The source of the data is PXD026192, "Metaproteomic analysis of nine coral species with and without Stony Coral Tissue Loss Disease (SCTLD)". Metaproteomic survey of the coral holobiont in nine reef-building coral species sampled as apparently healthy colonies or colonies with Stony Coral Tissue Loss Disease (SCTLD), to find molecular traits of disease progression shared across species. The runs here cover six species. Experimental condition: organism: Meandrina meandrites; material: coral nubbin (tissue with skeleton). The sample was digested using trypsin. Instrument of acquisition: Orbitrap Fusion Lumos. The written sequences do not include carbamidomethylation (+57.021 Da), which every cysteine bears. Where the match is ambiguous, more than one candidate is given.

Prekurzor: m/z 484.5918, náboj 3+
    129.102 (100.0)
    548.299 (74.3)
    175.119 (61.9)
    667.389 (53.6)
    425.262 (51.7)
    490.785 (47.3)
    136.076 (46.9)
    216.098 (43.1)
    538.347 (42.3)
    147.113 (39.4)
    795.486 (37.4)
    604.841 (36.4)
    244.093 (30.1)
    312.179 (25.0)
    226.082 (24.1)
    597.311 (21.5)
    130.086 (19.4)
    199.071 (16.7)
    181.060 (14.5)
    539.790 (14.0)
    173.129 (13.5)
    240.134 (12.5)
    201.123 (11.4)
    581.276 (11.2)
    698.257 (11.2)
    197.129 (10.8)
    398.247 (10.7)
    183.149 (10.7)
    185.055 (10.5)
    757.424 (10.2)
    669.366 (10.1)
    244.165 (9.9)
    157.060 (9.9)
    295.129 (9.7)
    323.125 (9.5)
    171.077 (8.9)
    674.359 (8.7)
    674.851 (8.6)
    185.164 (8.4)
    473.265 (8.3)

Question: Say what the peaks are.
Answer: 175.119 -> y(1) +R; 312.179 -> y(2) +H; 425.262 -> y(3) +L; 538.347 -> y(4) +I; 667.389 -> y(5) +E; 795.486 -> y(6) +K; 398.247 -> y(6)^2; 490.785 -> y(8)^2 +GQ; 548.299 -> y(9)^2 +D; 604.841 -> y(10)^2 +I; 669.366 -> y(11)^2 +E; 244.093 -> b(2) +NE; 539.790 -> y(9)-NH3^2; 226.082 -> b(2)-H2O; 216.098 -> a(2)

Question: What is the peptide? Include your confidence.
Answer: NEIDGQKEILHR
Certainty: 99%
Competing matches: nothing close

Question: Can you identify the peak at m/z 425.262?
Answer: The ion y(3) accounts for m/z 425.262: the last 3 residues (LHR), charge 1+.